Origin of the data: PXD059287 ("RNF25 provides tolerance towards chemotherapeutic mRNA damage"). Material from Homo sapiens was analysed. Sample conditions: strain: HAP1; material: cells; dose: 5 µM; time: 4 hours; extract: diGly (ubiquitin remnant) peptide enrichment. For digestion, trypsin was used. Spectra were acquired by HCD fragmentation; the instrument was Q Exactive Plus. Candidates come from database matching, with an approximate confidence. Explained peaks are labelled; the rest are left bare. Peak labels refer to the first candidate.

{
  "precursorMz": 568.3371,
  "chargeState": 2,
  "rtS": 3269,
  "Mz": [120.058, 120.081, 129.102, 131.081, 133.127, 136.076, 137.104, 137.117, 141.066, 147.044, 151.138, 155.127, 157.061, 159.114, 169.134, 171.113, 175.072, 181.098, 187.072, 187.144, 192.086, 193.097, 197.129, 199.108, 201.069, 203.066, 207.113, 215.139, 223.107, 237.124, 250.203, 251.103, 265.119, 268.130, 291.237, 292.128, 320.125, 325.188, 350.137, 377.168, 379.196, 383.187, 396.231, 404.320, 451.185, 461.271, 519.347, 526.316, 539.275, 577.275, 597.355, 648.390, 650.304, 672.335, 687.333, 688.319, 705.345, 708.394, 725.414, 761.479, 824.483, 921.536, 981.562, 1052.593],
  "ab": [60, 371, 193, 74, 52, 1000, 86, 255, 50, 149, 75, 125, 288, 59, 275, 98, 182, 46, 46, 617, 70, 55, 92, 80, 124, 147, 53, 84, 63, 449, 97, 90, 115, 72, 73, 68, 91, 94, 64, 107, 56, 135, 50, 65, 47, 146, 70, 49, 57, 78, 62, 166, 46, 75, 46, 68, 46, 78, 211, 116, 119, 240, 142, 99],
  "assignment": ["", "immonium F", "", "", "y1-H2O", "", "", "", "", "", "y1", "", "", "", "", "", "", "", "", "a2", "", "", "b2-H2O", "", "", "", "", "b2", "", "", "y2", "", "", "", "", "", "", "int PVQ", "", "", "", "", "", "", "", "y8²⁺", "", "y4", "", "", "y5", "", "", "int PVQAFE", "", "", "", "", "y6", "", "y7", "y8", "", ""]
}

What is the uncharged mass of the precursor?
1134.660 Da, which is the difference m/z − 1.00728 multiplied by 2.

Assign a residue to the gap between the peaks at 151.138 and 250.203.
Observed 99.065, residue mass 99.068, matched to valine (V).

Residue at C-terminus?
Lysine, symbol K.

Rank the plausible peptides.
TIPVQAFEVK(+4.03) (99%)

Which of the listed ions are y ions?
y1, y2, y4, y5, y6, y7 and y8.